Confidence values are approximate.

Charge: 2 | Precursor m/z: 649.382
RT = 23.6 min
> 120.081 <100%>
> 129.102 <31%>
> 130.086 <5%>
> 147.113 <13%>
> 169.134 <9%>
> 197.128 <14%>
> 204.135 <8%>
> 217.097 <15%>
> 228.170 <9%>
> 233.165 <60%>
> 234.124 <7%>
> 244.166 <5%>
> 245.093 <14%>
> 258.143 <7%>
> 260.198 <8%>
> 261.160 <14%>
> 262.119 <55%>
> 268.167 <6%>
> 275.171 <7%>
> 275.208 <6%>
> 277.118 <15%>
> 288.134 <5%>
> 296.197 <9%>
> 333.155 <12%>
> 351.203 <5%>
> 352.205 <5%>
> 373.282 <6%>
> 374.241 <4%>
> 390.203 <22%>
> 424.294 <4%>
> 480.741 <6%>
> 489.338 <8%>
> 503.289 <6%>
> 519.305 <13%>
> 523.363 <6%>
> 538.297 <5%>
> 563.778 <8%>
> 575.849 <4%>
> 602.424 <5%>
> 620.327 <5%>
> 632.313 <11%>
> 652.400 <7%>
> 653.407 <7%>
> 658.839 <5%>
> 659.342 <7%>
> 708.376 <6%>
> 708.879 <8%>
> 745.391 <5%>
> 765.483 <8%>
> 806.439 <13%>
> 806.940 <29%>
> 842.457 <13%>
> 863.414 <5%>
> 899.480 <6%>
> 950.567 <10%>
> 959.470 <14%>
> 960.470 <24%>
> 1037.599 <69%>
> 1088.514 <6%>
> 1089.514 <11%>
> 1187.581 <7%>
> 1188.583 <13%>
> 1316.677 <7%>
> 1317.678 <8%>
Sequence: FISGQYITIKK
Confidence in the match: 99%
PTMs: none
Chemical formula: C62H100N14O16
Bond coverage: 8 of 10
Protein match: Nitric oxide dioxygenase (Celly_1376, F0RHT9)
Position in protein: 36-46
Neutral mass: 1296.749 Da
Residues the ladder does not order: G4-Q5, T8-I9
What each peak is:
  120.081 immonium F
  1037.599 y9
  233.165 a2
  129.102 y1-H2O
  261.160 b2
  519.305 y9(2+)
  147.113 y1
  950.567 y8
  765.483 y6
  489.338 y4
  258.143 int ISG
  275.208 y2
  130.086 y1-NH3
  602.424 y5
  374.241 y6-H2O(2+)
  575.849 y10(2+)
Looks chimeric with: FNAPVVKVEPTEEEVQK (3+), giving b2 262.119, y2 275.171, b3 333.155, y8 959.470, y9 1088.514, y10 1187.581

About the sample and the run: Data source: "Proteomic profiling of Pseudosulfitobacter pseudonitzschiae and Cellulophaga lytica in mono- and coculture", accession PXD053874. Species in the dataset: Cellulophaga lytica and Pseudosulfitobacter pseudonitzschiae. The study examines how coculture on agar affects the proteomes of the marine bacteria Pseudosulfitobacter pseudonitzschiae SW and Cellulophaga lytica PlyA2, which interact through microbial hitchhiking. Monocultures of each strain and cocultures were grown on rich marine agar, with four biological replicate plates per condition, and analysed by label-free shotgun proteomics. Sample conditions: material: cells from agar colonies; medium: RMAR agar (1.2% agar). Digestion enzyme: trypsin. Spectra were acquired by HCD fragmentation; the instrument was Orbitrap Exploris 480.